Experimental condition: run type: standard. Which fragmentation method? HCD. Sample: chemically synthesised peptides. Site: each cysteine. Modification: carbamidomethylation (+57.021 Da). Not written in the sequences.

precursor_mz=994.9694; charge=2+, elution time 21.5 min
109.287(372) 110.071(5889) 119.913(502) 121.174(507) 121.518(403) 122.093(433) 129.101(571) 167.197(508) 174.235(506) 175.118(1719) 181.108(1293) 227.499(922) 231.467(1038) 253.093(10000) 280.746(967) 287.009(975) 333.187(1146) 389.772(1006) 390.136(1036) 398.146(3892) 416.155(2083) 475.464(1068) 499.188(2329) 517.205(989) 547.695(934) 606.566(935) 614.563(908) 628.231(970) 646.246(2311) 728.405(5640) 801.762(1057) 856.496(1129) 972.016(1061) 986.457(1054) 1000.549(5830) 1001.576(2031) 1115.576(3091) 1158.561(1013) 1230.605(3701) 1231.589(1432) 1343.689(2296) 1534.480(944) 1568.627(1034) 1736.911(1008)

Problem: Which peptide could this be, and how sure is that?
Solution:
  HDYTEIDDGSKPVQAGTR (prob. 0.99)

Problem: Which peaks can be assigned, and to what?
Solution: 110.071 [immonium H], 175.118 [y1], 253.093 [b2], 333.187 [y3], 398.146 [b3-H2O], 416.155 [b3], 499.188 [b4-H2O], 517.205 [b4], 628.231 [b5-H2O], 646.246 [b5], 728.405 [y7], 856.496 [y8], 986.457 [parent-NH3^2], 1000.549 [y10], 1115.576 [y11], 1230.605 [y12], 1343.689 [y13]

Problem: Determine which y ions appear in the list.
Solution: y1, y3, y7, y8, y10, y11, y12 and y13.

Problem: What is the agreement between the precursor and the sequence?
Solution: The error is +0.4 ppm, given a calculated m/z of 994.9691.

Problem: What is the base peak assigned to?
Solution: The ion observed at m/z 253.093 is b2. It represents the first 2 residues (HD), charge 1+.

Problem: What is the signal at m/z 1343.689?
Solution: m/z 1343.689 is y13: the last 13 residues (IDDGSKPVQAGTR), charge 1+.